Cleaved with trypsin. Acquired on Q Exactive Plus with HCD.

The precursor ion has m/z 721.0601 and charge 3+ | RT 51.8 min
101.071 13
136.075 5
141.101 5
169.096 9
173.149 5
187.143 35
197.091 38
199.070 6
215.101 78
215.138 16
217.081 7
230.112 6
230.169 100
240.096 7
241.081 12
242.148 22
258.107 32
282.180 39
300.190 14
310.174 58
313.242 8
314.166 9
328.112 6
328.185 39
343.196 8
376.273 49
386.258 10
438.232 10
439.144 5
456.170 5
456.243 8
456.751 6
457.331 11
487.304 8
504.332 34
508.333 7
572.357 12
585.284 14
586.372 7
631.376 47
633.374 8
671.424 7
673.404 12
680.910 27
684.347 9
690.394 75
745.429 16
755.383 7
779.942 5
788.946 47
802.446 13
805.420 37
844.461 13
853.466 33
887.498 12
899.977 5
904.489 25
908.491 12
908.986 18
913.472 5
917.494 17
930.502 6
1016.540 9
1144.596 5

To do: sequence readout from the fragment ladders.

A neutral mass of 2160.158 Da follows from the precursor at m/z 721.0601 with charge 3+.

y series, read from the C-terminus, beginning at water plus a proton (19.018):
y1 376.273: +357.255 = K(+229.16)
y2 504.332: +128.059 = Q
y3 633.374: +129.042 = E
y4 690.394: +57.020 = G
y5 805.420: +115.026 = D
y6 904.489: +99.069 = V
From the last y ion up to MH+: 1256.68 = an unresolved gap

b series, reading in from the N-terminus, initial value a proton (1.007):
b2 215.101: +214.094 = a gap that fits D + V (order open)
b3 328.185: +113.084 = L/I
b4 456.243: +128.058 = Q
b5 585.284: +129.041 = E

Given the precursor mass, the b ion at 585.284 and the y ion at 904.489 break bonds that are 672.40 apart: an unresolved gap

Partial sequence: [214.094]LQE[672.40]VDGEQK[+229.1629]. Leu and Ile weigh the same, so both are written L.

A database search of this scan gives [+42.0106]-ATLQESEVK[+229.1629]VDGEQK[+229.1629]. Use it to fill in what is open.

- [+42.0106]-AT: calculated 214.095, observed 214.094
- SEVK[+229.1629]: calculated 672.401, observed 672.40
Whole peptide: calculated 2160.168 Da, measured 2160.158.

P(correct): 99%
Marked peaks:
376.273  y1
504.332  y2
633.374  y3
690.394  y4
805.420  y5
904.489  y6
631.376  y7^2+
680.910  y8^2+
745.429  y9^2+
788.946  y10^2+
853.466  y11^2+
917.494  y12^2+
215.101  b2
328.185  b3
456.243  b4
585.284  b5
487.304  y2-17
779.942  y10-18^2+
844.461  y11-18^2+
908.491  y12-18^2+
908.986  y12-17^2+
197.091  b2-18
310.174  b3-18
438.232  b4-18
300.190  a3
187.143  int(TL-28)
199.070  int(ES-18)
215.138  int(TL)
217.081  int(ES)
230.112  int(QE-28)
240.096  int(QE-18)
242.148  int(LQ)
258.107  int(QE)
343.196  int(TLQ)
457.331  int(VK[+229.1629])
572.357  int(K[+229.1629]VD)
586.372  int(EVK[+229.1629])
671.424  int(VK[+229.1629]VD)
673.404  int(SEVK[+229.1629])
101.071  immonium Q
230.169  intact tag